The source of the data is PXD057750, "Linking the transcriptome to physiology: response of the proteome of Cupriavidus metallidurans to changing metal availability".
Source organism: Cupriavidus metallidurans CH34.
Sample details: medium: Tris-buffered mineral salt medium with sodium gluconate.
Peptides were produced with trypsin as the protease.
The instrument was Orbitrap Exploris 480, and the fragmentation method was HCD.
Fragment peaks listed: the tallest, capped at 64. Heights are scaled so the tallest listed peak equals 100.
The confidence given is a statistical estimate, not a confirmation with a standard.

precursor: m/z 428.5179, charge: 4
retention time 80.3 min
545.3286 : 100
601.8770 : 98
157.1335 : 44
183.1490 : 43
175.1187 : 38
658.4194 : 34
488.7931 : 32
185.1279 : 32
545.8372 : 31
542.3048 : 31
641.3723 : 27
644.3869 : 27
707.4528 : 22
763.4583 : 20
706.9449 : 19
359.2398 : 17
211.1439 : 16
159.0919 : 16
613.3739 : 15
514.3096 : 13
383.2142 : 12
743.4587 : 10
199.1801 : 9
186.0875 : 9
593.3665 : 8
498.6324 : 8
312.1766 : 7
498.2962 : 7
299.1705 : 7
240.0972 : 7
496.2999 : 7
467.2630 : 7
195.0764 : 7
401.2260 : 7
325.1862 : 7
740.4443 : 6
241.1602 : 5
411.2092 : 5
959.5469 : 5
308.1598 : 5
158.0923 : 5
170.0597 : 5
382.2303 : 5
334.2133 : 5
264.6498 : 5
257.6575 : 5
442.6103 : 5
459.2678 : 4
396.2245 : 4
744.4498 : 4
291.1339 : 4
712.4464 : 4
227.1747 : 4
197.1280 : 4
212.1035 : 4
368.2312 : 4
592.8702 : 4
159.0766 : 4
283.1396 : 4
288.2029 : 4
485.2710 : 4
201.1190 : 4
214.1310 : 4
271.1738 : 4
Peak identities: 175.12 (y1), 312.18 (y2), 383.21 (y3), 496.30 (y4), 763.46 (y7), 382.23 (y7²⁺), 488.79 (y9²⁺), 545.33 (y10²⁺), 601.88 (y11²⁺), 658.42 (y12²⁺), 706.94 (y13²⁺), 185.13 (b2), 299.17 (b3), 396.22 (b4), 158.09 (y1-NH3), 959.55 (y9-NH3), 593.37 (y11-NH3²⁺), 157.13 (a2), 271.17 (a3), 368.23 (a4), 183.15 (internal PI-CO), 186.09 (internal AN), 199.18 (internal IL-CO), 211.14 (internal PI), 212.10 (internal NP), 214.13 (internal GR), 227.17 (internal IL), 283.14 (internal ANP), 325.19 (internal NPI), 707.45 (y13²⁺ iso1)
Top candidate: LANPILIGRPAVLAHR
Probability: 99%
Modified residues: none
Molecular formula: C78H135N25O18
Theoretical neutral mass: 1710.0417 Da
Precursor mass error: +0.5 ppm
Intensity explained: 66%
Backbone bonds with an ion: 11 of 15
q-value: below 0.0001
Protein match: Fused malic enzyme oxidoreductase phosphotransacetylase (maeB1, Q1LIV8)
Residues: 572-587
Stretches of unproven order: L1-A2, G8-R9, P10-V12